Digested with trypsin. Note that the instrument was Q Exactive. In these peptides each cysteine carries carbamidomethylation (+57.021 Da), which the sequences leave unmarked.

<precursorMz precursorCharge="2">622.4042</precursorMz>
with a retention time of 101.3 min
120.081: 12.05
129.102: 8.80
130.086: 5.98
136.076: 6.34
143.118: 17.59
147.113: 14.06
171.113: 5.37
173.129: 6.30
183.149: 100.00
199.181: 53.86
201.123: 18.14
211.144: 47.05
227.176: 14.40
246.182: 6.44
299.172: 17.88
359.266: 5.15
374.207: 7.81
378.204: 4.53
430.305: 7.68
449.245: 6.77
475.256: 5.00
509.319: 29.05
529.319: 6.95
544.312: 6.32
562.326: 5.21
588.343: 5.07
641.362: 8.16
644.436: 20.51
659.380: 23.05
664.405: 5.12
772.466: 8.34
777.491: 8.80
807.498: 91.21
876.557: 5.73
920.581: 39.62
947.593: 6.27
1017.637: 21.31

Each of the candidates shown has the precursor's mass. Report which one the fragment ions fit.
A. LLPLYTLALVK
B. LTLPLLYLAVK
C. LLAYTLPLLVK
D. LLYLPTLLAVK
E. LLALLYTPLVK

A. Matched b and y ions by option: 10 for A, 3 for B, 8 for C, 7 for D and 6 for E.

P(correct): 0.99
Peak assignments: [(129.10, "y_1-H2O+"), (130.09, "y_1-NH3+"), (136.08, "Imm-Y"), (147.11, "y_1+"), (183.15, "internal LP-CO"), (199.18, "a_2+"), (211.14, "internal LP"), (227.18, "b_2+"), (246.18, "y_2+"), (359.27, "y_3+"), (374.21, "internal PLY"), (378.20, "internal LYT"), (430.31, "y_4+"), (475.26, "internal PLYT"), (509.32, "y_9++"), (588.34, "internal PLYTL"), (644.44, "y_6+"), (659.38, "internal PLYTLA"), (807.50, "y_7+"), (920.58, "y_8+"), (1017.64, "y_9+")]
Looks chimeric with: AVQAVLLSFLGK [z=2] - b_2+ 171.11, b_3+ 299.17, y_6+ 664.41, y_7+ 777.49, y_8+ 876.56, y_9+ 947.59